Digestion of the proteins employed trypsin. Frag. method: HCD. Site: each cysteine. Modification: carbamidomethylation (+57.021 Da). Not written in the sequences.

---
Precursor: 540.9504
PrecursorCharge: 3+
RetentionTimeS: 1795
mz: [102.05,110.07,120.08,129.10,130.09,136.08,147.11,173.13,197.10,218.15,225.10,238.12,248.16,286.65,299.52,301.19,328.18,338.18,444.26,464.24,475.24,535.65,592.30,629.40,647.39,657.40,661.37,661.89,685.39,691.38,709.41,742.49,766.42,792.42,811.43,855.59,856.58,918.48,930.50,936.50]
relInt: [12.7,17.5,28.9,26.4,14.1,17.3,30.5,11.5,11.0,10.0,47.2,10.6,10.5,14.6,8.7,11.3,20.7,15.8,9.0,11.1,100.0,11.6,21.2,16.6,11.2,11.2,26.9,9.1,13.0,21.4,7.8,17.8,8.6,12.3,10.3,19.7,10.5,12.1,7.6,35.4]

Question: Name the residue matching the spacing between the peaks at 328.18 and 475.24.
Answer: gap=147.06; residue=phenylalanine (F); residue mass=147.07

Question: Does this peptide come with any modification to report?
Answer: Nope.

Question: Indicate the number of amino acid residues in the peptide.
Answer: The peptide has 15 residues.

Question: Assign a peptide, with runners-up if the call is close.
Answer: RNGFPLGSTVQSETK 0.99

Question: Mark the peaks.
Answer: 102.05 imm(E) | 120.08 imm(F) | 129.10 y1-H2O | 130.09 y1-NH3 | 147.11 y1 | 238.12 b4^2+ | 248.16 y2 | 286.65 b5^2+ | 328.18 b3 | 464.24 y4 | 475.24 b4 | 592.30 y5 | 685.39 b6 | 691.38 y6 | 792.42 y7 | 811.43 b8-H2O | 930.50 b9

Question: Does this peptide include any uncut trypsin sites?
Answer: Missed cleavage count: 1; located after R1.

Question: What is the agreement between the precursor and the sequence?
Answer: By calculation the m/z is 540.9495, which means an error of +1.6 ppm.